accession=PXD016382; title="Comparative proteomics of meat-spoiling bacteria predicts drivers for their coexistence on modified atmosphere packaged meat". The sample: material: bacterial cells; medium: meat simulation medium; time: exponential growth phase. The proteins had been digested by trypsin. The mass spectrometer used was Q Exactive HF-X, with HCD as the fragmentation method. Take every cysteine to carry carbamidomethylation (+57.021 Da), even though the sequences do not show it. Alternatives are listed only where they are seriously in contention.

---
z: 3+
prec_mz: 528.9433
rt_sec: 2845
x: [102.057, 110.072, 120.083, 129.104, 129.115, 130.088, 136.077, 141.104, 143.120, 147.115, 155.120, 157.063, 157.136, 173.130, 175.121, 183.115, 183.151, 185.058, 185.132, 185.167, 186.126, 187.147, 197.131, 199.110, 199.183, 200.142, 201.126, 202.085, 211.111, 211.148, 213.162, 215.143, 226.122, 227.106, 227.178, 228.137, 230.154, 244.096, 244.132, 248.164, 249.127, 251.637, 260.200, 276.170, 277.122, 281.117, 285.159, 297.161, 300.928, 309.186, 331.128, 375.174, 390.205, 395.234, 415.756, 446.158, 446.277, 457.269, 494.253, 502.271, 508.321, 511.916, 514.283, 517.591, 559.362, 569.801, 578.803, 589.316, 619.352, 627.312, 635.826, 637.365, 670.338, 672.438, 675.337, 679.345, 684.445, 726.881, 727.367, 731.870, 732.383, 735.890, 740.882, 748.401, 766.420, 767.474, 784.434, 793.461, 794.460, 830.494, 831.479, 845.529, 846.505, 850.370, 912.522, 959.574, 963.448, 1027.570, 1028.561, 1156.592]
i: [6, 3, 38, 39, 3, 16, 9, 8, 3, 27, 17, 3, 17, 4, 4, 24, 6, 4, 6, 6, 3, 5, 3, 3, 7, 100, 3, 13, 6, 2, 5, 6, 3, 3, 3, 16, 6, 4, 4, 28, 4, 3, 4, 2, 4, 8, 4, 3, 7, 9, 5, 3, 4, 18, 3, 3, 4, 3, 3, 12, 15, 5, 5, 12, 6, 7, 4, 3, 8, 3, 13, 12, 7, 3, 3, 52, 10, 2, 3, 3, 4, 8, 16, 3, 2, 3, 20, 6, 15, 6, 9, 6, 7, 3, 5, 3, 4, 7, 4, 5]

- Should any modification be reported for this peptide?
  No, there is none to report.

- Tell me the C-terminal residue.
  Lysine (K)

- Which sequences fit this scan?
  {"NLSNEDKFELFTK": "99%"}

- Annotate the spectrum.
  y1 147.12, y2 248.16, y3 395.23, y4 508.32, y5 637.37, y6 784.43, y7 912.52, y8 1027.57, y8^2 514.28, y9 1156.59, y9^2 578.80, y10^2 635.83, y11^2 679.35, y12^2 735.89, b2 228.14, y1-H2O 129.10, y1-NH3 130.09, y2-H2O 230.15, y5-H2O 619.35, y6-H2O 766.42, y9-H2O^2 569.80, y10-NH3^2 627.31, y11-H2O^2 670.34, y12-H2O^2 726.88, y12-NH3^2 727.37, b2-NH3 211.11, b3-H2O 297.16, a2 200.14, internal LS-CO 173.13, internal LS-H2O 183.12, internal LS 201.13, internal SN 202.09, internal NE 244.10, internal DK 244.13, internal FT 249.13, internal FE 277.12, internal SNE 331.13, internal FEL 390.21, internal SNED 446.16, E immonium 102.06, F immonium 120.08

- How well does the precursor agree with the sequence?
  Theory gives m/z 528.9350; the error is then +15.7 ppm.

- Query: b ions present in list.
  b2.

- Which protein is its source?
  TetR/AcrR family transcriptional regulator (CKN69_01895, A0A2R7ZYW9, Carnobacterium divergens), residues 132 to 144.